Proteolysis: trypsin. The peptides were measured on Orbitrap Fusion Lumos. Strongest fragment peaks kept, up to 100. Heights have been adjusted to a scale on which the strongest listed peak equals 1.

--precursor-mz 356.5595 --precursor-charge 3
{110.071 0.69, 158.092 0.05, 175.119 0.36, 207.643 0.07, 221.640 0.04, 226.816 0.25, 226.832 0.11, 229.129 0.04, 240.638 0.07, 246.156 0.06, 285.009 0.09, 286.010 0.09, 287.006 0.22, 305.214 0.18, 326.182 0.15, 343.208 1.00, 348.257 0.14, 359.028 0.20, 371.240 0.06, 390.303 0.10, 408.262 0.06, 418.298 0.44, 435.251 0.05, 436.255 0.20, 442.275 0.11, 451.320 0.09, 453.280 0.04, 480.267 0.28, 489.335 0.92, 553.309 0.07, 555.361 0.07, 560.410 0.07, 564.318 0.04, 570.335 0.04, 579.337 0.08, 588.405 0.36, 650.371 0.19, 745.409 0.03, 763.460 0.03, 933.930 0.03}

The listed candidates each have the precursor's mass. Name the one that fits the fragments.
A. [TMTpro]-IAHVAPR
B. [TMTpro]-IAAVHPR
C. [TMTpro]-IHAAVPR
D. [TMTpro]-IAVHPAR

D: [TMTpro]-IAVHPAR. Matched ions (b and y): 8 for A, 5 for B, 7 for C and 10 for D.

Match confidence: 99%
Annotated peaks: y1 (175.119); y2 (246.156); y3 (343.208); y4 (480.267); y4^2 (240.638); y5 (579.337); y6 (650.371); b1 (418.298); b2 (489.335); b3 (588.405); y1-17 (158.092); y2-17 (229.129); y3-17 (326.182); a1 (390.303); a3 (560.410); immonium H (110.071); intact tag (305.214)